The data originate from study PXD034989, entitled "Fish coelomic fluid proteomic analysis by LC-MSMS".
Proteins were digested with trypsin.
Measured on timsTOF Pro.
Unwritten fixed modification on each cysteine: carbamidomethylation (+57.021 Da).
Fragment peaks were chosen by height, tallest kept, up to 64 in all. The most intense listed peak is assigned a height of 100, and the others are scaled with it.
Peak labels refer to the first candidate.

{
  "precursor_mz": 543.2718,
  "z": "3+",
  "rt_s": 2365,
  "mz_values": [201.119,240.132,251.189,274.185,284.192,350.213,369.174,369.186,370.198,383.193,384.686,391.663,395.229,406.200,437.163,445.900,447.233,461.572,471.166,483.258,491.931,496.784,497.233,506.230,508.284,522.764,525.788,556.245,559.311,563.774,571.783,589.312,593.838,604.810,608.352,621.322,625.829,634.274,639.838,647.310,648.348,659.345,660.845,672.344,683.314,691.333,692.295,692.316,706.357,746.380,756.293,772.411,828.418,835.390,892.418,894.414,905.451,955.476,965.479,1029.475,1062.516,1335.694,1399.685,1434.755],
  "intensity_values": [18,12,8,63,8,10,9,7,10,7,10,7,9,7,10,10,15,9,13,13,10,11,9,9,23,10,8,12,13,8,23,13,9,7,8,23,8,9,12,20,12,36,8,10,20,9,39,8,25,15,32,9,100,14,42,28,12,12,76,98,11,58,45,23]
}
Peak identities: 274.19: y2 | 559.31: y5 | 706.36: y6 | 835.39: y7 | 892.42: y8 | 1029.48: y9 | 571.78: y10++ | 621.32: y11++ | 1399.69: y13 | 828.42: y8-CH4SO | 965.48: y9-CH4SO | 506.23: y9-H2O++ | 1335.69: y13-CH4SO | 369.17: b4-H2O | 201.12: a2 | 471.17: internal-HGEM[Oxidation]
Best hit: EVGTVIHGEM[Oxidation]IGDVR
Conf.: 99%
Mods: oxidation on M10 | Cleavages seen: 9 of 14